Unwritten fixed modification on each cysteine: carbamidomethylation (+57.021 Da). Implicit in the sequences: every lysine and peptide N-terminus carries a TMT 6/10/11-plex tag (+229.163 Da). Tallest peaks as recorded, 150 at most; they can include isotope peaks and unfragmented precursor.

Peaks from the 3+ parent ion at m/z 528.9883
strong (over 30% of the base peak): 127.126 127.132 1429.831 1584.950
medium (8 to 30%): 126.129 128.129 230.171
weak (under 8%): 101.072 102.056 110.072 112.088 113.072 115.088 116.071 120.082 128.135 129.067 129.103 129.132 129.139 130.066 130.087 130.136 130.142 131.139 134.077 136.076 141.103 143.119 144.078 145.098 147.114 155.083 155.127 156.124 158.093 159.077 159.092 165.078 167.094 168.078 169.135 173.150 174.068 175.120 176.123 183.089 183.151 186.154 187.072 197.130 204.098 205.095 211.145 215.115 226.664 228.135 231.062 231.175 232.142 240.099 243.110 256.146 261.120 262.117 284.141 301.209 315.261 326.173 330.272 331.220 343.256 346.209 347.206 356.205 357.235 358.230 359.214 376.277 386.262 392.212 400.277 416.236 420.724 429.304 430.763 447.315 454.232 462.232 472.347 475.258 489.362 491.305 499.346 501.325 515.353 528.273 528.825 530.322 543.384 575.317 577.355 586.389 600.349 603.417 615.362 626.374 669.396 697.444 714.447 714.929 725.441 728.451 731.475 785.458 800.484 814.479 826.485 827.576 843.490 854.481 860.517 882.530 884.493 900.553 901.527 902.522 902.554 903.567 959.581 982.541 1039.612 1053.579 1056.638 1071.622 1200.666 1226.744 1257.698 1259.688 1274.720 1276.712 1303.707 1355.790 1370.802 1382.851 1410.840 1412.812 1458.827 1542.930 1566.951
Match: EGIPVEQAKR
Confidence: very strong
Mods: only the fixed ones; Chemical formula: C64[13C]8H123N17[15N]2O20; Monoisotopic mass: 1583.9401 Da; Backbone bonds with an ion: 9 of 9; From protein: D-beta-hydroxybutyrate dehydrogenase (hbdH1, Q9X6U2); Position in protein: 202-211; Taxon: Cupriavidus necator; Precursor neutral mass: 1583.943 Da
Fragment assignments: imm Q = 101.072; imm E = 102.056; imm R-NH3 = 112.088; tag reporter = 126.129; tag reporter = 127.126; tag reporter = 127.132; tag reporter = 128.129; tag reporter = 128.135; tag reporter = 129.132; tag reporter = 129.139; tag reporter = 130.136; tag reporter = 130.142; tag reporter = 131.139; y1-NH3 = 158.093; y1 = 175.120; y1 M+1 = 176.123; cleaved tag = 230.171; cleaved tag M+1 = 231.175; int(PVE) = 326.173; a1 = 331.220; b1 = 359.214; b2 = 416.236; y5(2+) = 430.763; int(PVEQ) = 454.232; a3 = 501.325; y2-NH3 = 515.353; y3-NH3 = 586.389; y3 = 603.417; b4 = 626.374; a5 = 697.444; y4-NH3 = 714.447; b5 = 725.441; y4 = 731.475; a6 = 826.485; y5-NH3 = 843.490; b6 = 854.481; y5 = 860.517; int(PVEQAK) = 882.530; y6 = 959.581; b7 = 982.541; y7-NH3 = 1039.612; b8 = 1053.579; y7 = 1056.638; y9 = 1226.744; a9 = 1382.851; b9 = 1410.840; precursor = 1584.950

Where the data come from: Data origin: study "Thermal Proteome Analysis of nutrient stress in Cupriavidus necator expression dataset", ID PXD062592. Organism of origin: Cupriavidus necator H16. Recorded for this sample: strain: H16; material: cells. Proteolytic enzyme: trypsin. Mass spectrometer: Q Exactive. The peak lists were processed by MaxQuant, which moves fragments of known charge to their 1+ m/z.